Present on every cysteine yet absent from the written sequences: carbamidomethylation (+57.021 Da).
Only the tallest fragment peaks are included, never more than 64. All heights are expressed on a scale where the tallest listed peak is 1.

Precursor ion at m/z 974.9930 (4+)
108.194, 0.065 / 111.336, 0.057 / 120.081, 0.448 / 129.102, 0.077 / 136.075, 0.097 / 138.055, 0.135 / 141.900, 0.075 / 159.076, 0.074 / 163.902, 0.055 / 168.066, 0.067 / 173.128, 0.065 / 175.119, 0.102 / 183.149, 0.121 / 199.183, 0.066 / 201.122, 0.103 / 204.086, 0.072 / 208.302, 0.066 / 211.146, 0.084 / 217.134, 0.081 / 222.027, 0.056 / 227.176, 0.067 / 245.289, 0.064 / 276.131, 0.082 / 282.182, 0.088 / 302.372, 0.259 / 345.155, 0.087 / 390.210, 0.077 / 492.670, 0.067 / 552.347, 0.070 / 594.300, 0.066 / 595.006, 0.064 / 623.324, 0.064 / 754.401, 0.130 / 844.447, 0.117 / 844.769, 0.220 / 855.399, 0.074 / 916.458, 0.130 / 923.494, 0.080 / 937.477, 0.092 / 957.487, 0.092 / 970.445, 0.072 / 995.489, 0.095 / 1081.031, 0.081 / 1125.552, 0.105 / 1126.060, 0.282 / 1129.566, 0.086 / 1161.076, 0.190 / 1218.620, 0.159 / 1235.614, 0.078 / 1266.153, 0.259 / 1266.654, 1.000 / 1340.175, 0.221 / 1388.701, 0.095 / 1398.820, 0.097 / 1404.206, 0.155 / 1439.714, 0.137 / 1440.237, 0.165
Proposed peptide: SALGECLAAFAGAFPIAFLETHLDKHNVYSIYNTR (0.90)
Mods: only the fixed ones | Formula: C178H266N46O51S | Intensity explained: 52% | Cleavages seen: 10 of 34 | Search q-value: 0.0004
Interpreted peaks: 1266.65 -> y10, 120.08 -> F immonium, 1266.15 -> y21(2+), 844.77 -> y21(3+) isotope, 1161.08 -> y19(2+), 916.46 -> y7, 183.15 -> int. PI-CO, 844.45 -> y21(3+), 1125.55 -> y18(2+), 201.12 -> int. SI, 175.12 -> y1, 136.08 -> Y immonium, 995.49 -> y16(2+), 282.18 -> int. PIA, 345.16 -> int. CLA, 1129.57 -> y9, 211.15 -> int. PI, 276.13 -> int. FAG, 923.49 -> b26(3+), 390.21 -> y3, 855.40 -> b9-H2O, 159.08 -> b2, 173.13 -> int. SI-CO

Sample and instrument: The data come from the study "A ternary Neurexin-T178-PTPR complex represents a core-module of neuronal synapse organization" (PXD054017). Organisms in this study: Mus musculus and Rattus norvegicus. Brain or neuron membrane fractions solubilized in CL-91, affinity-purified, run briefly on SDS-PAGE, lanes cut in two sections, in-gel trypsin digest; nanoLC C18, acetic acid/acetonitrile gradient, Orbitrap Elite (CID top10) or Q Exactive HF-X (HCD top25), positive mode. Sample conditions: material: brain membrane fraction; treatment: none (input membranes); method: Q Exactive HF-X, HCD top25. Proteins were cut into peptides with trypsin. Fragmentation mode: HCD.